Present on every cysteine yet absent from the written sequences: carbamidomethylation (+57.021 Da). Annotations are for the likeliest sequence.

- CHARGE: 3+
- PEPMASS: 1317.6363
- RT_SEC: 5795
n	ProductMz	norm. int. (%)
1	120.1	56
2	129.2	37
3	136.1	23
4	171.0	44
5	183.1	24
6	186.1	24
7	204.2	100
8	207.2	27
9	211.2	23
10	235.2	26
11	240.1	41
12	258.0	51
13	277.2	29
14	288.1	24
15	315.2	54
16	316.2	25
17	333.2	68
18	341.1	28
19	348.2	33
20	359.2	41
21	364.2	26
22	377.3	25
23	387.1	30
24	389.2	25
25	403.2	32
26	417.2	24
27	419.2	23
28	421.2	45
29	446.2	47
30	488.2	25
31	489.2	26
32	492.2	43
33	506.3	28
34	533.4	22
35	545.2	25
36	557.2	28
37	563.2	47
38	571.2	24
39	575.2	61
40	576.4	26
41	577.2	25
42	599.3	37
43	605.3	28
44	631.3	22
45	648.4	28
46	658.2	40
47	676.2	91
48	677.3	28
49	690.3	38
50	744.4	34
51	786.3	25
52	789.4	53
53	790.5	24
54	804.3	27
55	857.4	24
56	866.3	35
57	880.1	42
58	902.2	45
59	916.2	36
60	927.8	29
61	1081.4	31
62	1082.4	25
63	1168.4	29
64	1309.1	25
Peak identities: 204.2 y2 | 333.2 y3 | 446.2 y4 | 575.2 y5 | 288.1 y5^2 | 690.3 y6 | 804.3 y7 | 1081.4 y10 | 1168.4 y11 | 171.0 b2 | 258.0 b3 | 605.3 b6 | 676.2 b7 | 789.4 b8 | 880.1 b16^2 | 186.1 y2-18 | 557.2 y5-18 | 786.3 y7-18 | 387.1 b4-18 | 658.2 b7-18 | 120.1 imm F | 136.1 imm Y | 576.4 y5 13C | 677.3 b7 13C | 790.5 b8 13C | 1082.4 y10 13C
Top hit: IGSFEAALLAYVDRDHAPLMQEINQSGGYNDEIEGK (90%)
Elemental formula: C172H264N46O59S; Share of listed intensity explained: 48%; Order not shown by the fragments: I1-G2, F4-A6, L9-H16, A17-Q25, G27-Y29, G35-K36

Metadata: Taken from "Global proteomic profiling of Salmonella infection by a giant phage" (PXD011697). Species: Salmonella phage SPN3US. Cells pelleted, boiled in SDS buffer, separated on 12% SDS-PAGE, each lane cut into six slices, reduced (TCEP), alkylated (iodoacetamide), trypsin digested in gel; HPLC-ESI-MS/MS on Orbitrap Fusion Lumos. Sample conditions: material: cells; medium: M9CA medium with glucose. The digesting enzyme was trypsin. The mass spectrometer used for acquisition was Orbitrap Fusion Lumos. Fragment m/z values are accurate only to about 0.5.